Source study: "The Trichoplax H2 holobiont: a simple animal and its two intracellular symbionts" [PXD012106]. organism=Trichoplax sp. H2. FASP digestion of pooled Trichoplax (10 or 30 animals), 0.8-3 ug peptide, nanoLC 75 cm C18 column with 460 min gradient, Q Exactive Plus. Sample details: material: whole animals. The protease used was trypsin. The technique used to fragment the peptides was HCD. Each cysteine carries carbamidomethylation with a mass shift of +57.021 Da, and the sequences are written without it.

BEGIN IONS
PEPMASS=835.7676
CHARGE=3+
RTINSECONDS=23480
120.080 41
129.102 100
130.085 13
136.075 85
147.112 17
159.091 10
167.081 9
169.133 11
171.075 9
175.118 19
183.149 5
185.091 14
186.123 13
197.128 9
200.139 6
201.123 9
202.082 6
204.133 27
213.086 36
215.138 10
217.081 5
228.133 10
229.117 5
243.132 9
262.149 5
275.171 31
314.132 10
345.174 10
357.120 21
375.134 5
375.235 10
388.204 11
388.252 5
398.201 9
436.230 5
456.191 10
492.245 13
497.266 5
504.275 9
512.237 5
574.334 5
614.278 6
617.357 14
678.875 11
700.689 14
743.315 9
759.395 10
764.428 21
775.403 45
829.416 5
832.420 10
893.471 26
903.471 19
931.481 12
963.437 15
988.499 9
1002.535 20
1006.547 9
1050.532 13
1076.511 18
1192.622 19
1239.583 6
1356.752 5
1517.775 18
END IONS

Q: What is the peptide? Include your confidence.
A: TDKFPVSNVPDLGEIEFIELSR 0.99

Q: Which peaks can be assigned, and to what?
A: y1+ (175.118), y2+ (262.149), y3+ (375.235), y4+ (504.275), y5+ (617.357), y6+ (764.428), y7+ (893.471), y8+ (1006.547), y10+ (1192.622), y13+ (1517.775), y13++ (759.395), b2+ (217.081), b3+ (345.174), b4+ (492.245), b7+ (775.403), b7++ (388.204), b9+ (988.499), int PVSN (398.201), int PVSNV (497.266), int PDLGE (512.237), immonium F (120.080)

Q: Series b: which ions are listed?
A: b2, b3, b4, b7 and b9.

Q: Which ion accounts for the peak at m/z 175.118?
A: m/z 175.118 is due to y1+, that is, the last residue (R), charge 1+.

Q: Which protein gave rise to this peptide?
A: Lipoxygenase domain-containing protein (TRIADDRAFT_50085, B3RT70, Trichoplax adhaerens), residues 53 to 74.

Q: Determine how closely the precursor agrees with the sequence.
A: Against the calculated m/z of 835.7672, the error is +0.4 ppm.